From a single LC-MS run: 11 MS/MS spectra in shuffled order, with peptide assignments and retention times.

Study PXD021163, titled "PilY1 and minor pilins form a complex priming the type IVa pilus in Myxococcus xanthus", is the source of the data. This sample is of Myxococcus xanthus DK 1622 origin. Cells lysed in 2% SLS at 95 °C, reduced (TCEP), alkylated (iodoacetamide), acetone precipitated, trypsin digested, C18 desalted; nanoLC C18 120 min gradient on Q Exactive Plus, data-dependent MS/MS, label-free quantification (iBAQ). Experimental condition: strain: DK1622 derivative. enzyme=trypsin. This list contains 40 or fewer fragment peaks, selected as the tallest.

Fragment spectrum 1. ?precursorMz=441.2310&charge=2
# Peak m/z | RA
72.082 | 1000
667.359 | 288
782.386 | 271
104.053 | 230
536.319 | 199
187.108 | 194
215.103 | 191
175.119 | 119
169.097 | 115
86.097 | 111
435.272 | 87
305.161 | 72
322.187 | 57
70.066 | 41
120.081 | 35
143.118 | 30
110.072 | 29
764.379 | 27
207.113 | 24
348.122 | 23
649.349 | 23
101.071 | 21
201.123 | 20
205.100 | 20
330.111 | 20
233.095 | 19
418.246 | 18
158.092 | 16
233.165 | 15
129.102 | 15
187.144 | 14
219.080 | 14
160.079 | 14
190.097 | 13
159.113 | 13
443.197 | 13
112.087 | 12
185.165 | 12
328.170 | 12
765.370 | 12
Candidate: VDMTIFR
Reliability: confident
Fragment matches:
72.08  imm V
86.10  imm L/I
104.05  imm M
112.09  imm R-NH3
120.08  imm F
158.09  y1-NH3+
175.12  y1+
187.11  a2+
205.10  int. MT-CO
215.10  b2+
233.10  int. MT
305.16  y2-NH3+
322.19  y2+
330.11  int. DMT-H2O
348.12  int. DMT
418.25  y3-NH3+
435.27  y3+
536.32  y4+
649.35  y5-H2O+
667.36  y5+
764.38  y6-H2O+
782.39  y6+
Retention time: 55.8 min

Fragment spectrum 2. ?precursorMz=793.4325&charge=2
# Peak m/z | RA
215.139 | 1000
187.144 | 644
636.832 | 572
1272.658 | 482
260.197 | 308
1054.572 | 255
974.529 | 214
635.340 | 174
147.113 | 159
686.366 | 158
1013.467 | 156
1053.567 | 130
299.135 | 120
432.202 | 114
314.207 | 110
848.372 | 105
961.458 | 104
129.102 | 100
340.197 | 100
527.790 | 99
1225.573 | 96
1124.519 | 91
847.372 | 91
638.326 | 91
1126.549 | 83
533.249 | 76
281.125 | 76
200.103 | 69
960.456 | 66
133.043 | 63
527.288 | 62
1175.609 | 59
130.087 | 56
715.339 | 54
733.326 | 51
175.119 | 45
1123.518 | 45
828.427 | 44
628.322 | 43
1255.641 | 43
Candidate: TIVPSNPNKPYDIK
Reliability: confident
Fragment matches:
129.10  y1-H2O+
130.09  y1-NH3+
147.11  y1+
187.14  a2+
215.14  b2+
260.20  y2+
281.13  int. PSN-H2O
299.14  int. PSN
314.21  b3+
340.20  int. PNK
628.32  y11-NH3++
635.34  y5+
636.83  y11++
638.33  int. PSNPNK
686.37  y12++
715.34  int. PNKPYD
974.53  y8+
1175.61  y10+
1255.64  y11-NH3+
1272.66  y11+
Likely co-fragmented peptide: GAAC(cam)TYLNAETPC(cam)R (2+, m/z 792.35): y1+ 175.12, b3+ 200.10, y3+ 432.20, y4+ 533.25, y6+ 733.33, y7+ 847.37, y8+ 960.46, y9+ 1123.52
Retention time: 36.1 min

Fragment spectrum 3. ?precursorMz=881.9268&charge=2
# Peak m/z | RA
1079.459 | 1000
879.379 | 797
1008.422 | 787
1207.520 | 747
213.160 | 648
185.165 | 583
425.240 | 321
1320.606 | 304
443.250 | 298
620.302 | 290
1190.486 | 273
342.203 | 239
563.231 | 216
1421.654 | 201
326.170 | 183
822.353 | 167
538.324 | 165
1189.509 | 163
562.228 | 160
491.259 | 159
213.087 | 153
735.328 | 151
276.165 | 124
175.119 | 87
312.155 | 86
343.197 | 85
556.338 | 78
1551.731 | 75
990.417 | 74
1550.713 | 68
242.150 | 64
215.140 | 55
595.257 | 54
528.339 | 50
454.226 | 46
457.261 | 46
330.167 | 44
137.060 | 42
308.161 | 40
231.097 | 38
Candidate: LVETLQAEGSDESQTR
Reliability: confident
Fragment matches:
175.12  y1+
185.17  a2+
213.09  int. ET-H2O
213.16  b2+
215.14  int. TL
231.10  int. ET
242.15  int. LQ
276.17  y2+
312.16  int. VET-H2O
330.17  int. VET
342.20  b3+
343.20  int. TLQ
425.24  b4-H2O+
443.25  b4+
491.26  y4+
528.34  a5+
538.32  b5-H2O+
556.34  b5+
595.26  y11-H2O++
620.30  y5+
735.33  y6+
822.35  y7+
879.38  y8+
990.42  y9-H2O+
1008.42  y9+
1079.46  y10+
1189.51  y11-H2O+
1190.49  y11-NH3+
1207.52  y11+
1320.61  y12+
1421.65  y13+
Retention time: 30.9 min

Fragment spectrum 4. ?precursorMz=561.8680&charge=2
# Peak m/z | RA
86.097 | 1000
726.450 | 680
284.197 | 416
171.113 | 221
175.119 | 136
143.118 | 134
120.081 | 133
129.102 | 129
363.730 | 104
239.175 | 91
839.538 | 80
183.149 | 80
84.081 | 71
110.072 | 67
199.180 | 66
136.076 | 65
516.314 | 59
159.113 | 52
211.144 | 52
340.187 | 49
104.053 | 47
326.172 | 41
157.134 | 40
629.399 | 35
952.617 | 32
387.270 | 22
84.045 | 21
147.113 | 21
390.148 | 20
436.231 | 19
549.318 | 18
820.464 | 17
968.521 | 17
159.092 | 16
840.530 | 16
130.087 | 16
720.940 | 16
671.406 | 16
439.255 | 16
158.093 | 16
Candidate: GLLLPIEVIR
Reliability: confident
Fragment matches:
84.05  imm E-H2O
86.10  imm L/I
143.12  a2+
158.09  y1-NH3+
171.11  b2+
175.12  y1+
183.15  int. LP-CO
211.14  int. LP
284.20  b3+
340.19  int. PIE
363.73  y6++
387.27  y3+
439.26  int. PIEV
516.31  y4+
629.40  y5+
726.45  y6+
839.54  y7+
952.62  y8+
Retention time: 96.8 min

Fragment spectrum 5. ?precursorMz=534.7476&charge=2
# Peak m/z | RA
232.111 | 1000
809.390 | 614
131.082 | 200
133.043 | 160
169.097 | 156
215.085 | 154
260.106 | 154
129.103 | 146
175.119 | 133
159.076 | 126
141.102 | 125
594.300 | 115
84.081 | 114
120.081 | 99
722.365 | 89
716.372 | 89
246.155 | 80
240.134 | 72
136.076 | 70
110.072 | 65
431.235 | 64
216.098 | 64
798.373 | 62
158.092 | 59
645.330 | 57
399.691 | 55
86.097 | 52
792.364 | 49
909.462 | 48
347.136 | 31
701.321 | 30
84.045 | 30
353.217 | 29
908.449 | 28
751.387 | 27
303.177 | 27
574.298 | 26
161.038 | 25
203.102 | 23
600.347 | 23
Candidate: C(cam)VSQYQQR
Reliability: confident
Fragment matches:
84.05  imm Q-NH3
133.04  a1+
136.08  imm Y
158.09  y1-NH3+
175.12  y1+
216.10  int. SQ
232.11  a2+
260.11  b2+
303.18  y2+
347.14  b3+
431.24  y3+
594.30  y4+
722.37  y5+
792.36  y6-NH3+
809.39  y6+
908.45  y7+
Retention time: 8.9 min

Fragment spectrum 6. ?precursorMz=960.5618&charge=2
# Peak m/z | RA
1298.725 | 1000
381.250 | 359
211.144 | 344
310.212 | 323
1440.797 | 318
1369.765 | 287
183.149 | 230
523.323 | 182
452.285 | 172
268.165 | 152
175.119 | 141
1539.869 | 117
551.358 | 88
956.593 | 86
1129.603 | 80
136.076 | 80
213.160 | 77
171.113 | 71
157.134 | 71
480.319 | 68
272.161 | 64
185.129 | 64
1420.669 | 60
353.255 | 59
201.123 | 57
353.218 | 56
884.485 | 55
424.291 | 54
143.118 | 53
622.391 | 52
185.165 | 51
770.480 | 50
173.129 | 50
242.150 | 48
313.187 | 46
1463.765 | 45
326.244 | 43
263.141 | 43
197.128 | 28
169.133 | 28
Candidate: AVPIVAAPNMSVGVNLVIR
Reliability: confident
Fragment matches:
143.12  a2+
169.13  int. VP-CO
171.11  b2+
175.12  y1+
183.15  int. PI-CO
185.17  int. IV-CO
197.13  int. VP
211.14  int. PI
213.16  int. IV
242.15  int. VAA
268.17  b3+
310.21  int. VPI
326.24  int. LVI
353.26  a4+
381.25  b4+
452.29  int. PIVAA
480.32  b5+
551.36  b6+
622.39  b7+
770.48  y7+
956.59  y9+
1298.73  y12+
1369.77  y13+
1440.80  y14+
1539.87  y15+
Retention time: 96.1 min

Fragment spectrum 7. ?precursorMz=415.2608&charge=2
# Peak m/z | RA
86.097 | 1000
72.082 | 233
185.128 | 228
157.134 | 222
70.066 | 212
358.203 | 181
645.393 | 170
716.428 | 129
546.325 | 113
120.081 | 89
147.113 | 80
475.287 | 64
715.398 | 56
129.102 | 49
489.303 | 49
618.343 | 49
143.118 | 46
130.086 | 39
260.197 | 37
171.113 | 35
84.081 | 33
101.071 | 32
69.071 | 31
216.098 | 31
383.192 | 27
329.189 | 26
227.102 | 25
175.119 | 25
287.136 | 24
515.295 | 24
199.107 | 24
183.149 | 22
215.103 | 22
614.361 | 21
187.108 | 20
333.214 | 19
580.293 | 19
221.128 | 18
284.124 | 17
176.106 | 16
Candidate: IAVASQLK
Reliability: confident
Fragment matches:
72.08  imm V
84.08  imm K-NH3
86.10  imm L/I
101.07  imm Q
129.10  y1-H2O+
130.09  y1-NH3+
143.12  int. AV-CO
147.11  y1+
157.13  a2+
171.11  int. AV
185.13  b2+
216.10  int. SQ
260.20  y2+
287.14  int. ASQ
475.29  y4+
546.33  y5+
645.39  y6+
716.43  y7+
Likely co-fragmented peptide: LPEGVSVK (2+, m/z 414.74): y3+ 333.21, y5+ 489.30, y6+ 618.34, y7+ 715.40
Retention time: 27.0 min

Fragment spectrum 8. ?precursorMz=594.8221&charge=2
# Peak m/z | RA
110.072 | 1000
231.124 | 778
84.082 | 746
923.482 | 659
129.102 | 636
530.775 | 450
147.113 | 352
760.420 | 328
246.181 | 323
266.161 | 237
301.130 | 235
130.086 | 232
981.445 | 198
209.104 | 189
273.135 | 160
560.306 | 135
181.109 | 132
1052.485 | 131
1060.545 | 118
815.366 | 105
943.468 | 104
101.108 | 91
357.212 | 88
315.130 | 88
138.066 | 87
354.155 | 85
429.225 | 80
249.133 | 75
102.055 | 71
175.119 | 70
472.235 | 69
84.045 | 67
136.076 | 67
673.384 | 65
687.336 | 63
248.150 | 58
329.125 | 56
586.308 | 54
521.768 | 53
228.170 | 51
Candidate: KHYSLGQEVK
Reliability: confident
Fragment matches:
84.05  imm E-H2O
84.08  imm K-NH3
101.11  a1+
102.06  imm E
110.07  imm H
129.10  y1-H2O+
130.09  y1-NH3+
136.08  imm Y
147.11  y1+
228.17  y2-H2O+
246.18  y2+
248.15  b2-H2O+
249.13  b2-NH3+
266.16  b2+
273.14  int. HY-CO
301.13  int. HY
315.13  int. GQE
357.21  y3-H2O+
429.23  b3+
472.24  b8++
521.77  b9++
530.78  y9++
560.31  y5+
586.31  prec-NH3++
673.38  y6+
760.42  y7+
923.48  y8+
943.47  b8+
1060.55  y9+
Retention time: 12.8 min

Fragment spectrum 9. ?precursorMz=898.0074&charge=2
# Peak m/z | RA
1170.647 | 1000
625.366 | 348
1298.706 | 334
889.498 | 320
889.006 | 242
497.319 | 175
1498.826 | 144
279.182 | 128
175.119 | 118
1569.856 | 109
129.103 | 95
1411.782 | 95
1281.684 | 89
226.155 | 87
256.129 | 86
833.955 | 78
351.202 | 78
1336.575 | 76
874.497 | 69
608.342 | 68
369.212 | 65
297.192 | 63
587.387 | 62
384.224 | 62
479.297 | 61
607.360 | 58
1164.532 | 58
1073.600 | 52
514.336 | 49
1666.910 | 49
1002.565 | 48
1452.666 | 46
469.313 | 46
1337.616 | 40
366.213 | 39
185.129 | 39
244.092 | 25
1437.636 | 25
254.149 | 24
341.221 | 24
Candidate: KPASIQPAQASETVVLR
Reliability: confident
Fragment matches:
175.12  y1+
226.16  b2+
256.13  int. PAS
279.18  b3-H2O+
297.19  b3+
366.21  b4-H2O+
369.21  int. PASI
384.22  b4+
469.31  y4-NH3+
479.30  b5-H2O+
587.39  y5+
607.36  b6-H2O+
608.34  b6-NH3+
625.37  b6+
833.96  y16++
874.50  y8+
889.01  prec-H2O++
889.50  prec-NH3++
1002.57  y9+
1073.60  y10+
1170.65  y11+
1281.68  y12-NH3+
1298.71  y12+
1411.78  y13+
1498.83  y14+
1569.86  y15+
1666.91  y16+
Retention time: 41.5 min

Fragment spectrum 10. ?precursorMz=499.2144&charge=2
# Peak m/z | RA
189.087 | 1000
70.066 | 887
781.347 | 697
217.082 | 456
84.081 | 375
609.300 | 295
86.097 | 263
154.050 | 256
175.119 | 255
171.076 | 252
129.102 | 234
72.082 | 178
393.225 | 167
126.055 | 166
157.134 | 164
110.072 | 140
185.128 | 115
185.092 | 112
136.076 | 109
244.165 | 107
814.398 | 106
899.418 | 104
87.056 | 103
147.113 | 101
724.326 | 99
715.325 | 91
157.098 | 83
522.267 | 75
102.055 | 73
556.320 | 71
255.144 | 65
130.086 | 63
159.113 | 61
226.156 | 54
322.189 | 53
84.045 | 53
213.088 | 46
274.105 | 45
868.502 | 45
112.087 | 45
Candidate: SEGDSEAFR
Reliability: confident
Fragment matches:
84.05  imm E-H2O
102.06  imm E
112.09  imm R-NH3
175.12  y1+
189.09  a2+
217.08  b2+
274.11  b3+
322.19  y2+
393.23  y3+
522.27  y4+
609.30  y5+
724.33  y6+
781.35  y7+
Retention time: 13.4 min

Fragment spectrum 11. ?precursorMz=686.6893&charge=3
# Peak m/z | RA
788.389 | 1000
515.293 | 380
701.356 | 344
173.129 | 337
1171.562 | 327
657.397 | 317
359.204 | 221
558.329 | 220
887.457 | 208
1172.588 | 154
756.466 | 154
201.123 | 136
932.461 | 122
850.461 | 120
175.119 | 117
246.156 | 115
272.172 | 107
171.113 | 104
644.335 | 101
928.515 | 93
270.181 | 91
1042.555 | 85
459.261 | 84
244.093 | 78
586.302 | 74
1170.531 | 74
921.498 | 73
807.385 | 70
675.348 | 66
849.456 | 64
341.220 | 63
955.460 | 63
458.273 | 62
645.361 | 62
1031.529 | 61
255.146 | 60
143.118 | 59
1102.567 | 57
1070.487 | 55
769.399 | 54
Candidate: VPFTLVVGDNEVSGEGVSPR
Reliability: confident
Fragment matches:
175.12  y1+
244.09  int. NE
255.15  y2-NH3+
272.17  y2+
359.20  y3+
458.27  y4+
459.26  int. PFTL
515.29  y5+
558.33  b5+
644.34  y6+
657.40  b6+
701.36  y7+
756.47  b7+
788.39  y8+
887.46  y9+
928.52  b9+
1042.56  b10+
Retention time: 75.0 min